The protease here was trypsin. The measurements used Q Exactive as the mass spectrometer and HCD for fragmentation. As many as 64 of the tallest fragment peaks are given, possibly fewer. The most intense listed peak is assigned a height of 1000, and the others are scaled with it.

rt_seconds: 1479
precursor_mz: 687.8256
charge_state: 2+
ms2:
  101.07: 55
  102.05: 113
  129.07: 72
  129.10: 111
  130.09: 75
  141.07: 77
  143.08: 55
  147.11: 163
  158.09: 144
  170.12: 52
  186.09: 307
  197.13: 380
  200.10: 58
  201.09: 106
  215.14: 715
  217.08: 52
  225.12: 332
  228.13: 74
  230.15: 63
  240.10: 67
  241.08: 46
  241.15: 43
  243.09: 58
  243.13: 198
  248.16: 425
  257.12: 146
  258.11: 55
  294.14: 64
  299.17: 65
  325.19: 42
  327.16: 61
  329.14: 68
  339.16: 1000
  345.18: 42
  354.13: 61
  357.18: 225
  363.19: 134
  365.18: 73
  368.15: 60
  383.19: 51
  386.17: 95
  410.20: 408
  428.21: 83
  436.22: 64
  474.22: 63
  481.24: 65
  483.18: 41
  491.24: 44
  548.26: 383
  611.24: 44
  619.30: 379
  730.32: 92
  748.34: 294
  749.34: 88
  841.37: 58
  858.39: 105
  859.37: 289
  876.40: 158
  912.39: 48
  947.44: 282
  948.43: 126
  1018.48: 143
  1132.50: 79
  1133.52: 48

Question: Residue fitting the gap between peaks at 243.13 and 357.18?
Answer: gap=114.05; residue=asparagine (N); residue mass=114.04

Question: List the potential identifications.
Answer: ELNAAQEAGQDTK
Match confidence: very strong

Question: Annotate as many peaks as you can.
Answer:
- b3-H2O+, 339.16
- a2+, 215.14
- y2+, 248.16
- b4-H2O+, 410.20
- y5+, 548.26
- y6+, 619.30
- b2-H2O+, 225.12
- NA internal, 186.09
- y7+, 748.34
- y8-NH3+, 859.37
- y9+, 947.44
- b3+, 357.18
- b2+, 243.13
- y1+, 147.11
- y8+, 876.40
- NAA internal, 257.12
- NA-CO internal, 158.09
- y10+, 1018.48
- y3+, 363.19
- a1+, 102.05
- y1-H2O+, 129.10
- EA internal, 201.09
- y8-H2O+, 858.39
- QEAG internal, 386.17
- b4+, 428.21
- y1-NH3+, 130.09
- LN internal, 228.13
- AG internal, 129.07
- AQE internal, 329.14
- QE-H2O internal, 240.10
- LNA internal, 299.17
- b5-H2O+, 481.24
- y2-H2O+, 230.15
- y9++, 474.22
- AQ internal, 200.10
- QE internal, 258.11
- AA internal, 143.08
- imm(Q), 101.07
- DT internal, 217.08
- y4+, 491.24
- y3-H2O+, 345.18

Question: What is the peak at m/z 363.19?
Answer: You are looking at y3+ at m/z 363.19, which corresponds to the last 3 residues (DTK), charge 1+.

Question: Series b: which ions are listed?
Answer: b2, b3 and b4.

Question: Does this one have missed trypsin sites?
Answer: None present.